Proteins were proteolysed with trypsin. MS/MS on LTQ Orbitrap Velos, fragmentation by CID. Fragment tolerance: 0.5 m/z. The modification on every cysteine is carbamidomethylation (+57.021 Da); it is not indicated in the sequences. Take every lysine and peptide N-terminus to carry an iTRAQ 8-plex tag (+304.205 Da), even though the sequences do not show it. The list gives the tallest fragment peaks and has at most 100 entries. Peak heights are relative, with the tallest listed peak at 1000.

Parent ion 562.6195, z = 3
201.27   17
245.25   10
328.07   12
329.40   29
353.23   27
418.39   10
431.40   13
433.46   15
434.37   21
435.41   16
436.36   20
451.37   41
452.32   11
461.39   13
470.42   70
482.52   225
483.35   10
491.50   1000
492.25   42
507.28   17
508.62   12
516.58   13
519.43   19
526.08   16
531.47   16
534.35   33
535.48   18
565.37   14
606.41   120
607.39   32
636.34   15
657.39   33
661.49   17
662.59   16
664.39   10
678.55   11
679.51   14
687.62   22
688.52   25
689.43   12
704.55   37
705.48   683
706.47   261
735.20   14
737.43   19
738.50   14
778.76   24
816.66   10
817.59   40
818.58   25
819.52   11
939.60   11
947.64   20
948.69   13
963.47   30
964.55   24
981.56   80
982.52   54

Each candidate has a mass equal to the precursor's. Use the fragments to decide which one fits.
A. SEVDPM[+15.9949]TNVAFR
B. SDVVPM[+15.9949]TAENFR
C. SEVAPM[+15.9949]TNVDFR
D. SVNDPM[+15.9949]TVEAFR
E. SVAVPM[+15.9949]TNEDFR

B. b and y ions that find a matching peak: 3 for A, 9 for B, 0 for C, 5 for D and 2 for E.

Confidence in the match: firm, 99%
Peak annotations: 436.36 is y3, 981.56 is y8, 491.50 is y8 2+, 606.41 is b3, 705.48 is b4, 963.47 is y8-H2O, 482.52 is y8-H2O 2+, 607.39 is b3 M+1, 706.47 is b4 M+1, 964.55 is y8-H2O M+1, 982.52 is y8 M+1